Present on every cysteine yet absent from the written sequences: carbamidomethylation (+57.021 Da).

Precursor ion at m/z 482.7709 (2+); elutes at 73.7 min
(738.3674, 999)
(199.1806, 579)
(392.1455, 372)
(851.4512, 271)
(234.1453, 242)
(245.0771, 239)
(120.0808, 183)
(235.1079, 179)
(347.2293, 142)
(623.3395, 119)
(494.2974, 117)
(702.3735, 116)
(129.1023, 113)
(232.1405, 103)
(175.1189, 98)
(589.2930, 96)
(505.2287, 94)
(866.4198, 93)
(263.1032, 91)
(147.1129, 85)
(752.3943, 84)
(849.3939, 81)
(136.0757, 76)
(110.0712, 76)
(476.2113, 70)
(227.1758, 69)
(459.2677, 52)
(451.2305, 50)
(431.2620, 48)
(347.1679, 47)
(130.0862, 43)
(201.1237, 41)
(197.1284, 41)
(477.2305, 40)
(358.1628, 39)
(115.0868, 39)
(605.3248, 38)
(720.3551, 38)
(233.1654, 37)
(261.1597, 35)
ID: LIDEFLSK
Match confidence: 99%
PTMs: none; Cleavages seen: 7 of 7; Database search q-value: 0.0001; Source protein: Uncharacterized protein (g.25368, A0A1B6EQF5); Position in protein: 88-95; Observed mass: 963.527 Da; Stretches of unproven order: none
Annotation:
(738.3674, 999) (y(6))
(199.1806, 579) (a(2))
(392.1455, 372) (DEF internal)
(851.4512, 271) (y(7))
(234.1453, 242) (y(2))
(245.0771, 239) (DE internal)
(120.0808, 183) (imm F)
(235.1079, 179) (unknown)
(347.2293, 142) (y(3))
(623.3395, 119) (y(5))
(494.2974, 117) (y(4))
(702.3735, 116) (unknown)
(129.1023, 113) (y(1)-H2O)
(232.1405, 103) (unknown)
(175.1189, 98) (unknown)
(589.2930, 96) (unknown)
(505.2287, 94) (IDEF internal)
(866.4198, 93) (unknown)
(263.1032, 91) (unknown)
(147.1129, 85) (y(1))
(752.3943, 84) (unknown)
(849.3939, 81) (unknown)
(136.0757, 76) (unknown)
(110.0712, 76) (unknown)
(476.2113, 70) (unknown)
(227.1758, 69) (b(2))
(459.2677, 52) (unknown)
(451.2305, 50) (unknown)
(431.2620, 48) (unknown)
(347.1679, 47) (unknown)
(130.0862, 43) (y(1)-NH3)
(201.1237, 41) (LS internal)
(197.1284, 41) (unknown)
(477.2305, 40) (unknown)
(358.1628, 39) (IDE internal)
(115.0868, 39) (unknown)
(605.3248, 38) (y(5)-H2O)
(720.3551, 38) (y(6)-H2O)
(233.1654, 37) (FL-CO internal)
(261.1597, 35) (FL internal)

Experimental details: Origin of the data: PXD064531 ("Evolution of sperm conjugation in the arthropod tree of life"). Sample conditions: organism: Cuerna striata; material: spermatostyles (pooled from several males); extract: SDS-PAGE gel slice, in-gel tryptic digest; fraction: gel slice 2. Peptides were produced with trypsin as the protease. Instrument = Orbitrap Fusion Lumos.